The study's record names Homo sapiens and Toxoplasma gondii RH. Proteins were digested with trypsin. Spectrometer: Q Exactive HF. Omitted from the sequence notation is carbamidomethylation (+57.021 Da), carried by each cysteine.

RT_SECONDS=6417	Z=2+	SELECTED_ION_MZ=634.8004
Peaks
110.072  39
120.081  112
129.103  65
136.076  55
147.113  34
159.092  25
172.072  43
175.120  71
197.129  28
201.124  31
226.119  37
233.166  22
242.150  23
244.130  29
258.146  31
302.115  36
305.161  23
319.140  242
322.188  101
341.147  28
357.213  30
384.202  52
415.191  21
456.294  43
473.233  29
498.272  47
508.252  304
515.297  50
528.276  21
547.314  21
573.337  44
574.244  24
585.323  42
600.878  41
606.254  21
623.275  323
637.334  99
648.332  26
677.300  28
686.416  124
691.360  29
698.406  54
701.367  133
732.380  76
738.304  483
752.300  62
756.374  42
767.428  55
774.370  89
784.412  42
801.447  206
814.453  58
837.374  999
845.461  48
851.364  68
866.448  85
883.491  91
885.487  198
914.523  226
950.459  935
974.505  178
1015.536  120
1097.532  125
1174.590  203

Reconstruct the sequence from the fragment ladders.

With m/z 634.8004 and charge 2+, the precursor has a neutral mass of 1267.586 Da.

Series: y; read from: C-terminus; start: water plus a proton (19.018):
y1 175.120: +156.102 = R
y2 322.188: +147.068 = F
y 508.252: +186.064 = a mass that would fit W, or A + D, or E + G
y 623.275: +115.023 = D
y 738.304: +115.029 = D
y 837.374: +99.070 = V
y 950.459: +113.085 = L/I
y 1097.532: +147.073 = F
Final y -> MH+: 171.06 = a mass that would fit G + N

Stepping through the b ions from the N-terminus, beginning from a proton (1.007):
b2 172.072: +171.065 = a mass that would fit G + N
b3 319.140: +147.068 = F

From these steps alone: [gap 171.065]FLVDD[gap 186.064]FR. Any L could be I.

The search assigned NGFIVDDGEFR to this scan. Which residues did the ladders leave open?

NG accounts for the 171.065 gap (calc. 171.064).
GE accounts for the 186.064 gap (calc. 186.064).
Whole peptide: calculated 1267.583 Da, measured 1267.586.

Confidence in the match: secure
Ion assignments:
  175.120 y1
  322.188 y2
  508.252 y4
  623.275 y5
  738.304 y6
  837.374 y7
  950.459 y8
  1097.532 y9
  172.072 b2
  319.140 b3
  305.161 y2-NH3
  606.254 y5-NH3
  302.115 b3-NH3
  120.081 Imm-F